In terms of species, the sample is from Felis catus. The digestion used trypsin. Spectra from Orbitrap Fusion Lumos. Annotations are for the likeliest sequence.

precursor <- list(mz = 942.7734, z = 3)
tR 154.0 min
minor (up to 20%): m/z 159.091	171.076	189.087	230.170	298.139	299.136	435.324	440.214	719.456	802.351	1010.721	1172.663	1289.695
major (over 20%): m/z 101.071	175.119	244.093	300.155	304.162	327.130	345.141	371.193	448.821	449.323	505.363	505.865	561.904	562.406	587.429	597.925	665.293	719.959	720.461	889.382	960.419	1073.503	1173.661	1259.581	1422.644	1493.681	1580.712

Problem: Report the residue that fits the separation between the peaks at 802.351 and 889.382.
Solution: A difference of 87.031 is observed; it matches serine (S), residue mass 87.032.

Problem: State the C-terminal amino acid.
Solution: R, arginine.

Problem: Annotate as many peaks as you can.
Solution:
- immonium Q, 101.07
- immonium W, 159.09
- b2-H2O, 171.08
- y1, 175.12
- b2, 189.09
- internal-QD, 244.09
- b3-H2O, 299.14
- internal-ALD, 300.16
- y2, 304.16
- internal-TQD-H2O, 327.13
- internal-TQD, 345.14
- internal-ALDA, 371.19
- y5, 665.29
- y6, 802.35
- y7, 889.38
- y8, 960.42
- y9, 1073.50
- y10, 1259.58
- y11, 1422.64
- y12, 1493.68
- y13, 1580.71

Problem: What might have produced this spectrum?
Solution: {"STQDTVMALDALSAYWIASHTMEER": "99%"}

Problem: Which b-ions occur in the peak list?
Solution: b2.

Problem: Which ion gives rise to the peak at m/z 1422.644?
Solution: What appears at m/z 1422.644 is y11, namely the last 11 residues (YWIASHTMEER), charge 1+.